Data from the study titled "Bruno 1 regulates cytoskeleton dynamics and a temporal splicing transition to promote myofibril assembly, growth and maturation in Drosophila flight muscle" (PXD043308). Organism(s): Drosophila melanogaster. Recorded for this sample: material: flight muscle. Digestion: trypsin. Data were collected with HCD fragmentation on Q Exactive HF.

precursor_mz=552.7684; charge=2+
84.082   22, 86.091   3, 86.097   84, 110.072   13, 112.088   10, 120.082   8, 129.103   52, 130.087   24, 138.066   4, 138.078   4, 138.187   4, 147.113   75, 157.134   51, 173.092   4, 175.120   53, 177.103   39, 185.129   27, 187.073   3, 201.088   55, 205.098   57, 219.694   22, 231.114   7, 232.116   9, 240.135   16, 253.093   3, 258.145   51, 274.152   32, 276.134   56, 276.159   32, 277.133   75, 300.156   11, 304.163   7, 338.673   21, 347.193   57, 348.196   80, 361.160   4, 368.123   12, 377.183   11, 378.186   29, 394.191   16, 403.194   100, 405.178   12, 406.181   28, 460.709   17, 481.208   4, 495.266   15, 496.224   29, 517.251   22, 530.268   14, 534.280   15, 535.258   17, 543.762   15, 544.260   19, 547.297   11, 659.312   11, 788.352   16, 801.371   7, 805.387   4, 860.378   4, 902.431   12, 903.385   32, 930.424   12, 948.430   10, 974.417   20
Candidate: LADEESRER 0.99
Calculated monoisotopic mass: 1103.5207 Da; Precursor mass error: +1.4 ppm; Precursor neutral mass: 1103.522 Da
What each peak is: y1 +R 175.120 | y2 +E 304.163 | y4 +SR 547.297 | y4²⁺ 274.152 | y5²⁺ +E 338.673 | y6 +E 805.387 | y6²⁺ 403.194 | y7²⁺ +D 460.709 | y8²⁺ +A 496.224 | b2 +LA 185.129 | b3 +D 300.156 | b7 801.371 | b8 +E 930.424 | y4-NH3 530.268 | y5-NH3 659.312 | y6-NH3 788.352 | y6-H2O²⁺ 394.191 | y7-NH3 903.385 | y8-NH3 974.417 | a2 157.134 | p-H2O²⁺ 543.762 | p-NH3²⁺ 544.260 | immonium L/I 86.097 | immonium R-NH3 112.088